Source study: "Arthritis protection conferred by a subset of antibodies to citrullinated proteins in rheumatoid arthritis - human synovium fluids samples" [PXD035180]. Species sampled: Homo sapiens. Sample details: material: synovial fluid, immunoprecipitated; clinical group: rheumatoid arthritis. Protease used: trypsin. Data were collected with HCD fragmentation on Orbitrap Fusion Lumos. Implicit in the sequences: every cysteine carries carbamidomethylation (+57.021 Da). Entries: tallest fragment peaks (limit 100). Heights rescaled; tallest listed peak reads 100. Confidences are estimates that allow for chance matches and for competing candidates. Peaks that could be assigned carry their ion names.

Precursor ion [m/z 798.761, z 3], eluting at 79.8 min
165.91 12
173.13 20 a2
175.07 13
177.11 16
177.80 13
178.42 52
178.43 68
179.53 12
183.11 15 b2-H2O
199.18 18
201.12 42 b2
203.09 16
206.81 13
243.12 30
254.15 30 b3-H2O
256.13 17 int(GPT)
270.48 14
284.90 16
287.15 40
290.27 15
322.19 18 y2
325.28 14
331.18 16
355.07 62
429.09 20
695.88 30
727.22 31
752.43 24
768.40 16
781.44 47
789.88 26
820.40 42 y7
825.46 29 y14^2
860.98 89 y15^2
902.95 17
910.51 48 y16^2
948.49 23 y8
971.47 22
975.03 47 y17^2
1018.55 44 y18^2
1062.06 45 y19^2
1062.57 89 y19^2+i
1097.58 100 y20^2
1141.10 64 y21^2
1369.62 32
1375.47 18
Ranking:
  ISASSEVAFLSIQIKGPTQDFR (near certain, 99%)
PTMs: none
Formula: C107H172N28O34
Intensity explained: 51%
Bonds covered: 11 of 21
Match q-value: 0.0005
Protein: Pregnancy zone protein (PZP, P20742)
Taxon: Homo sapiens